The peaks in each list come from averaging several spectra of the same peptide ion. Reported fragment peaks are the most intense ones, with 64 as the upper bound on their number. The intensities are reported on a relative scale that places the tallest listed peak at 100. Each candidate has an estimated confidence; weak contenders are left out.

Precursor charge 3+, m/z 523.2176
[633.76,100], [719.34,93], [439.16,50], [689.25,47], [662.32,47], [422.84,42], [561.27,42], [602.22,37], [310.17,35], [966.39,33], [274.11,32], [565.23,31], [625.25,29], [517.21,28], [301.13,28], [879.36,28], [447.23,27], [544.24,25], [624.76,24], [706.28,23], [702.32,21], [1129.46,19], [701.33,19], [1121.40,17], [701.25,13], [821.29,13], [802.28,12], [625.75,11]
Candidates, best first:
1. DWHYSC[+57.0215]GTNHYK, secure
Modified residues: carbamidomethylation on C6; Elemental formula: C69H90N20O21S; Calculated monoisotopic mass: 1566.6310 Da; Matched intensity: 93%; Backbone bonds with an ion: 9 of 11
Explained peaks:
[633.76,100] [y10^2+], [719.34,93] [y6], [439.16,50] [b3], [689.25,47] [b5], [662.32,47] [y5], [422.84,42] [y10^3+], [561.27,42] [y4], [602.22,37] [b4], [310.17,35] [y2], [966.39,33] [y8], [274.11,32] [a2], [565.23,31] [y9^2+], [625.25,29] [y10-NH3^2+], [517.21,28] [p-H2O^3+], [301.13,28] [int HY], [879.36,28] [y7], [447.23,27] [y3], [544.24,25] [y4-NH3], [624.76,24] [y10-H2O^2+], [706.28,23] [?], [702.32,21] [y6-NH3], [1129.46,19] [y9], [701.33,19] [y6-H2O], [1121.40,17] [b9], [701.25,13] [?], [821.29,13] [?], [802.28,12] [?], [625.75,11] [y10-NH3^2+ isotope]

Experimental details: Material from Zea mays was analysed. Method used for fragmentation: CID.